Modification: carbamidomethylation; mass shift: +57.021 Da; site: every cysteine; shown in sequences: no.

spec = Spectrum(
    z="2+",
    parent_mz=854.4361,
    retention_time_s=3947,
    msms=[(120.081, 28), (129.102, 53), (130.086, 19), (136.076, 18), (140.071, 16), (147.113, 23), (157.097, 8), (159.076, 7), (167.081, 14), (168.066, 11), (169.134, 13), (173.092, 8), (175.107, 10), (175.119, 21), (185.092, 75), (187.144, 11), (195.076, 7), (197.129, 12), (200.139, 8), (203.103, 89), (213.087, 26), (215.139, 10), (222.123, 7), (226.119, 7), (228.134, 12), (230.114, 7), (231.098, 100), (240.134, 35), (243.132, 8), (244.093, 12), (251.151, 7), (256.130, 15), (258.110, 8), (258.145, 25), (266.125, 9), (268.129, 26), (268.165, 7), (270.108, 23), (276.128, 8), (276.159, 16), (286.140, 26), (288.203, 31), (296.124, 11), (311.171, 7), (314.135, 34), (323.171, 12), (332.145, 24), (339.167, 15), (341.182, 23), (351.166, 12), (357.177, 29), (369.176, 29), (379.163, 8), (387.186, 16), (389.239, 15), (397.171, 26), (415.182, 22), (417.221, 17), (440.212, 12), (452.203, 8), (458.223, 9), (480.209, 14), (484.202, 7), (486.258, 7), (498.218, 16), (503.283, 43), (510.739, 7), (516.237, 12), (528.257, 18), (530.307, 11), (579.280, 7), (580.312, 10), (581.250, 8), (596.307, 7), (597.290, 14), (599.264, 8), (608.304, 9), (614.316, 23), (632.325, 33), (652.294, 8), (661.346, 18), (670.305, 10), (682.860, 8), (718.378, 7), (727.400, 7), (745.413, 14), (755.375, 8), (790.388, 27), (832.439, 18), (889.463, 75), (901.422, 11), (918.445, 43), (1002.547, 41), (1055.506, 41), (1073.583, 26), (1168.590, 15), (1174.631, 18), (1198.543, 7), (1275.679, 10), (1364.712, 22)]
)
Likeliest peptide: TETTTTALGSIENLEK - firm
Modified residues: none
Theoretical neutral mass: 1706.8574 Da
Error: +0.1 ppm
Intensity explained: 43%
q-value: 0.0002
Protein: Lipoprotein (TDE_0730, Q73PR6)
Organism: Treponema denticola
Residues whose order the peaks leave open: T1-E2
Assigned peaks: 129.102 (y1-H2O); 130.086 (y1-NH3); 147.113 (y1); 203.103 (a2); 213.087 (b2-H2O); 231.098 (b2); 258.145 (y2-H2O); 276.159 (y2); 314.135 (b3-H2O); 332.145 (b3); 339.167 (int IEN-H2O); 357.177 (int IEN); 387.186 (int GSIE); 389.239 (y3); 415.182 (b4-H2O); 486.258 (y4-NH3); 503.283 (y4); 614.316 (y5-H2O); 632.325 (y5); 727.400 (y6-H2O); 745.413 (y6); 832.439 (y7); 889.463 (y8); 1002.547 (y9); 1073.583 (y10); 1174.631 (y11); 1275.679 (y12)

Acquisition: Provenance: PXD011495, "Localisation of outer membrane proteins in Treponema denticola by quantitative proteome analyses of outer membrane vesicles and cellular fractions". Organism of origin: Treponema denticola ATCC 35405. Recorded for this sample: strain: ATCC 35405. The protease here was trypsin. The instrument in this experiment was Q Exactive.